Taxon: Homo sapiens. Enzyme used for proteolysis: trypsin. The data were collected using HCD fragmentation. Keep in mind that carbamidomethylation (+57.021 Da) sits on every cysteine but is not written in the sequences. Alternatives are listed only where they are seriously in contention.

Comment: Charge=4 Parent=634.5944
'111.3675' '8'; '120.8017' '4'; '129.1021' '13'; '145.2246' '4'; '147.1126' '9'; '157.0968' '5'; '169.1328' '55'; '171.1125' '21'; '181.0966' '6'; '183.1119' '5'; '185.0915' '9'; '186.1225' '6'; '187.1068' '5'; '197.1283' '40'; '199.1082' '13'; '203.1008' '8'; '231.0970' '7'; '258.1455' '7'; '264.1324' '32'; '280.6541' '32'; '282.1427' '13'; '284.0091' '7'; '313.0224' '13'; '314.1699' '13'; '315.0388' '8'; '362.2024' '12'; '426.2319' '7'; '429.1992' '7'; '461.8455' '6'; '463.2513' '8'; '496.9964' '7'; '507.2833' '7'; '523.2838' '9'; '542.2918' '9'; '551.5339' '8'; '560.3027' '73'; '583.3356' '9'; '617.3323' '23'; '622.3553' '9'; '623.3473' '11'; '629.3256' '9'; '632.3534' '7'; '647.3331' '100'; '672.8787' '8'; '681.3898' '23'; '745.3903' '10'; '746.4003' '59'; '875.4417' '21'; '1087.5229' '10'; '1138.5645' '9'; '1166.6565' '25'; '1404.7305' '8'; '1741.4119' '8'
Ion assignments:
| m/z | ion |
|---|---|
| 147.11 | y1+ +K |
| 362.20 | y3+ +SQ |
| 463.25 | y4+ +T |
| 560.30 | y5+ +P |
| 280.65 | y5++ |
| 647.33 | y6+ +S |
| 746.40 | y7+ +V |
| 875.44 | y8+ +E |
| 197.13 | b2+ +VP |
| 622.36 | b6+ |
| 681.39 | b13++ |
| 129.10 | y1-H2O+ |
| 258.15 | y2-NH3+ |
| 542.29 | y5-H2O+ |
| 629.33 | y6-H2O+ |
| 623.35 | b12-NH3++ |
| 672.88 | b13-NH3++ |
| 169.13 | a2+ |
| 157.10 | internal SP-CO |
| 171.11 | internal PT-CO |
| 181.10 | internal PT-H2O |
| 185.09 | internal SP |
| 187.11 | internal VS |
| 199.11 | internal PT |
| 203.10 | internal TT |
| 231.10 | internal TE |
| 426.23 | internal PTVQ |
| 429.20 | internal PTTE |
| 523.28 | internal PPTVQ |
Best match: VPPTVQKPTTVNVPTTEVSPTSQK (strong, 90%)
Calculated monoisotopic mass: 2534.3592 Da | Error: -4.2 ppm | Matched intensity: 70% | Bond coverage: 10 of 23 | Organism: Homo sapiens | Order not shown by the fragments: V1-P2, P3-Q6, K7-V13, P14-T16, S22-Q23